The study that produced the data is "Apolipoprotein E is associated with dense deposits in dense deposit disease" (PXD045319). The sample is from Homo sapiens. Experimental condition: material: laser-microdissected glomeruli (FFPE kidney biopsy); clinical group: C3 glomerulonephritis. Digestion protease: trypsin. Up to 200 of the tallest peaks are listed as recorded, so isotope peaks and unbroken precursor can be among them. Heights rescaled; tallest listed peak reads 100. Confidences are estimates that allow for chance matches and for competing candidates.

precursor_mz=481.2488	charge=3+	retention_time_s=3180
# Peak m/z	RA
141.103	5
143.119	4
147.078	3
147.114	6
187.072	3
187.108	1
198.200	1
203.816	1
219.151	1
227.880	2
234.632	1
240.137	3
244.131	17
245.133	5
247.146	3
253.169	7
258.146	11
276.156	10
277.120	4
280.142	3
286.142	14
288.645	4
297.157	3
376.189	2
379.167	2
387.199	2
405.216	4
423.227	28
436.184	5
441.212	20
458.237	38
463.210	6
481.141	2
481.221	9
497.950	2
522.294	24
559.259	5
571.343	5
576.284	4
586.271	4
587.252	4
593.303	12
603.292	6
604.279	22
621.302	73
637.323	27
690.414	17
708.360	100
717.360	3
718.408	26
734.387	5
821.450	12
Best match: [Carbamidomethyl]-KGTNYLADVFEK
Confidence: medium
Observed mass: 1440.725 Da
Assignments: 147.114 y1; 187.072 int(AD); 219.151 int(VF-28); 247.146 int(VF); 258.146 y2-18; 276.156 y2; 277.120 int(FE); 286.142 int(ADV); 376.189 int(VFE); 405.216 y3-18; 423.227 y3; 436.184 int(GTNY); 441.212 b4-17; 458.237 b4; 522.294 y4; 593.303 a5; 603.292 b5-18; 604.279 b5-17; 621.302 b5; 637.323 y5; 708.360 y6; 717.360 b6-17; 734.387 b6; 821.450 y7